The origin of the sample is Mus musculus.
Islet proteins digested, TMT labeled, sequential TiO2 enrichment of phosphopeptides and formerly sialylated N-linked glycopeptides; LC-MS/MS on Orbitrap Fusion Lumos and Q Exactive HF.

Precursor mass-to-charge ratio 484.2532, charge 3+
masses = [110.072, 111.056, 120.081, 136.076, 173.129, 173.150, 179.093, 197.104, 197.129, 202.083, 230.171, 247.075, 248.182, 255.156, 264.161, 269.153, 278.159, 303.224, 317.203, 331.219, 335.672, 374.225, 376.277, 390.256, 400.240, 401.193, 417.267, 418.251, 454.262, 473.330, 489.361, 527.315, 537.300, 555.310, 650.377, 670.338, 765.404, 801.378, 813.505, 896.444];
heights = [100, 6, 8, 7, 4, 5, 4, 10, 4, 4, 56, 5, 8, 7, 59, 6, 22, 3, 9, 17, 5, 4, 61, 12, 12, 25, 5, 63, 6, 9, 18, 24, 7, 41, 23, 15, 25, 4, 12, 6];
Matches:
  [TMT6plex]-STHNEM[Oxidation]EK[TMT6plex] via the M+1 peak: 0.65
  [TMT6plex]-STHN[Deamidated]EM[Oxidation]EK[TMT6plex]: 0.20
The 1 Da shift has two readings: isotope or deamidation.
Protein: Max dimerization protein 1 (Mxd1, P50538)
Residues: 58-65
Fragment matches for the leading candidate: 110.072 imm. H, 418.251 b2, 376.277 y1, 230.171 cleaved tag, 555.310 b3, 527.315 a3, 278.159 b3^2, 390.256 a2, 400.240 b2-18, 317.203 b1, 537.300 b3-18, 269.153 b3-18^2